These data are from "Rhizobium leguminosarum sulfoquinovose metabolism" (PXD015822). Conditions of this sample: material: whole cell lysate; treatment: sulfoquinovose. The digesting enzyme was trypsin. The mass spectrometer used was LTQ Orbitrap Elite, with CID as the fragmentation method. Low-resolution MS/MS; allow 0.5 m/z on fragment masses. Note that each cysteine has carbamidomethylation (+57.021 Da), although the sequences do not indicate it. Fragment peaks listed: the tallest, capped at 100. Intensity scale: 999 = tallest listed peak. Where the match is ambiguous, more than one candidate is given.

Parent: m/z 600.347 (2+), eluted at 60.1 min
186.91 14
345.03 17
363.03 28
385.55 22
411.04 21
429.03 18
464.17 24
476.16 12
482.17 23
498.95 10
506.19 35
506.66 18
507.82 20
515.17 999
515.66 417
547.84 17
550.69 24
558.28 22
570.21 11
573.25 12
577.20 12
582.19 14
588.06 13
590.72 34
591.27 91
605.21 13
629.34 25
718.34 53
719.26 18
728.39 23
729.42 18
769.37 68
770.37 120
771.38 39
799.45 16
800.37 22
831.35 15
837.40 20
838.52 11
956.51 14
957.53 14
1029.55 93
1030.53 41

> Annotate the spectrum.
y3+ (363.03); b5-H2O+ (464.17); y4+ (476.16); b5+ (482.17); y9-H2O++ (506.19); y9++ (515.17); y10++ (550.69); parent-H2O++ (591.27); y6+ (718.34); y6+ iso1 (719.26); b8+ (837.40); b8+ iso1 (838.52); y9+ (1029.55); y9+ iso1 (1030.53)

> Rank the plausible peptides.
VAPTILELSEK (very strong)